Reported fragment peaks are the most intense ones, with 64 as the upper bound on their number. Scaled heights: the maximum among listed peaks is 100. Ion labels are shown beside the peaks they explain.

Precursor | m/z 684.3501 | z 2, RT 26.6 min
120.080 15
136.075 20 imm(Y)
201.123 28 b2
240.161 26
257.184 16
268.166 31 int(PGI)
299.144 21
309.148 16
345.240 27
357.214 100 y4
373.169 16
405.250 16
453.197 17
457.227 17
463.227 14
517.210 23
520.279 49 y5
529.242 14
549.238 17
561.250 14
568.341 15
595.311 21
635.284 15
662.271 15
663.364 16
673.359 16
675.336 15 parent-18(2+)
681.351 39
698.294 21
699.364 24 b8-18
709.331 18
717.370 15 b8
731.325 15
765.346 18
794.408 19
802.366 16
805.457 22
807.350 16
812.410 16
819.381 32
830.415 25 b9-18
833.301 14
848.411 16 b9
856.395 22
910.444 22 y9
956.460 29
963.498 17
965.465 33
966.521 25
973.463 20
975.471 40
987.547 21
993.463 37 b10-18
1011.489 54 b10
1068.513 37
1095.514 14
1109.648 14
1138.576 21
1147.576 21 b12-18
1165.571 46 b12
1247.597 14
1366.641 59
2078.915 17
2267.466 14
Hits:
1. TVLSGGTTMYPGIA, probability 90%
Mods: none
Chemical formula: C60H98N14O20S
Theoretical neutral mass: 1366.6803 Da
Bonds covered: 6 of 13
Residues the ladder does not order: T1-V2, L3-G5, G6-T8, P11-G12, I13-A14

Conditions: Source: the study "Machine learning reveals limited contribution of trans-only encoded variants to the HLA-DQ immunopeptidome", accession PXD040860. Source species: Homo sapiens. Experimental condition: run type: fraction series; strain: IHW09013; material: HLA-homozygous B lymphoblastoid cells; medium: RPMI with 15% fetal bovine serum and sodium pyruvate; extract: HLA-DQ-bound peptides (SPVL3 antibody affinity eluate); fraction: RP-HPLC fraction 26. These peptides were analyzed without prior protease digestion. Mass spectrometer: TripleTOF 5600.